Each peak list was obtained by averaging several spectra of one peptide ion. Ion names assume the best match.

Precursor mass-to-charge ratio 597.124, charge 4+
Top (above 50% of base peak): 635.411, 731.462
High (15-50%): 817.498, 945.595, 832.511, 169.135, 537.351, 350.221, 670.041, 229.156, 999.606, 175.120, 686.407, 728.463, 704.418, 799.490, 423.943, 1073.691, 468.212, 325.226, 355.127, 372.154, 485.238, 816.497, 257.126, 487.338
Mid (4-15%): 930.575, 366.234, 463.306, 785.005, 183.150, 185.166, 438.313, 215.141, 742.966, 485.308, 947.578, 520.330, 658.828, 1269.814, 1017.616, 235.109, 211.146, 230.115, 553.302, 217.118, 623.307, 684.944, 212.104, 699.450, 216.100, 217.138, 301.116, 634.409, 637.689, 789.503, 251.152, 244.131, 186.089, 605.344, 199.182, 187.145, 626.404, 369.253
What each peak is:
y1 +R 175.120
y4 +ALK 487.338
y5 +F 634.409
y6 +P 731.462
y6²⁺ 366.234
y7 +T 832.511
y8 +L 945.595
y9 +K 1073.691
y9²⁺ 537.351
y11 +PV 1269.814
y11²⁺ 635.411
y11³⁺ 423.943
y12²⁺ +V 684.944
y13²⁺ +S 728.463
y14²⁺ +L 785.005
b3 +IVH 350.221
b4 +L 463.306
b5 +G 520.330
b7 +PS 704.418
b8 +L 817.498
b9 +L 930.575
b10 +S 1017.616
y11-H2O²⁺ 626.404
b7-H2O 686.407
b8-H2O 799.490
b10-H2O 999.606
a2 185.166
a8 789.503
internal-LT-CO 187.145
internal-LT 215.141
internal-HL 251.152
internal-PVK 325.226
internal-PVKL 438.313
Shortlist:
1) IVHLGPSLLSVPVKLTPFALKR, 0.99
Explained intensity: 65%
Protein: Ubiquinone biosynthesis accessory factor UbiT (ubiT, P64599)
Position in protein: 9-30
Taxon: Escherichia coli

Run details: The origin of the sample is Escherichia coli. Fragmentation was done with HCD.